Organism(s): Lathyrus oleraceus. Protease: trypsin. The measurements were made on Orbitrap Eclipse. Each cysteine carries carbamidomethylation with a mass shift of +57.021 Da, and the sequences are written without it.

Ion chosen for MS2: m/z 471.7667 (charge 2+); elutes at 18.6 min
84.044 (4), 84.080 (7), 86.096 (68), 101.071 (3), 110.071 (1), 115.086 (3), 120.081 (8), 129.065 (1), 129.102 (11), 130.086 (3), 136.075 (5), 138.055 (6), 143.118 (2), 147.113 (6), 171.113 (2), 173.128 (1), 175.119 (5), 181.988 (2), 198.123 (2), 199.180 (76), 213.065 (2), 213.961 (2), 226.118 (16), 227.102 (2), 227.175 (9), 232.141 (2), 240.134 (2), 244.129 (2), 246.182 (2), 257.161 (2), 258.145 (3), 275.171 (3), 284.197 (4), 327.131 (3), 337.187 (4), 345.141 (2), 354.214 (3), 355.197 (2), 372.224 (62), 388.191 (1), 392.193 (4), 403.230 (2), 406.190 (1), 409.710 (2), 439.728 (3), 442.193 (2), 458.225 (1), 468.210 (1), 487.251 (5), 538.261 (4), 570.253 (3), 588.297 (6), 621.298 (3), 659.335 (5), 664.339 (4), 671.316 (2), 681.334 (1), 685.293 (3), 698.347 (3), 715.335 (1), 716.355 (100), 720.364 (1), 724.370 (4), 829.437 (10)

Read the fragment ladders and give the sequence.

Precursor m/z = 471.7667, charge = 2+, neutral mass = 941.519 Da.

y series, read from the C-terminus, beginning at water plus a proton (19.018):
y1 147.113: +128.095 = K
y2 275.171: +128.058 = Q
y3 372.224: +97.053 = P
y4 487.251: +115.027 = D
y5 588.297: +101.046 = T
y6 659.335: +71.038 = A
y7 716.355: +57.020 = G
y8 829.437: +113.082 = L/I
Beyond the last y ion, up to the whole peptide (MH+): 113.09 = L/I

b ladder (N-terminus first), start = proton (1.007):
b2 227.175: +226.168 = a gap consistent with L/I + L/I
b3 284.197: +57.022 = G

The sequence assigned to this spectrum is LIGATDPQK, and its computed mass is 941.518 Da. Caveat: nothing in these steps tells L from I.

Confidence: 0.99
Fragment assignments:
mz,ion
716.355,y7
199.180,a2
86.096,immonium L/I
372.224,y3
226.118,int PQ
129.102,y1-18
829.437,y8
227.175,b2
84.080,immonium K-17
588.297,y5
147.113,y1
659.335,y6
487.251,y4
84.044,immonium Q-17
284.197,b3
698.347,y7-18
130.086,y1-17
354.214,y3-18
258.145,y2-17
275.171,y2
101.071,immonium Q
442.193,int TDPQ
345.141,int GATD
244.129,y4(2+)
355.197,y3-17
143.118,int IG-28
171.113,int IG
257.161,y2-18
198.123,int PQ-28
129.065,int GA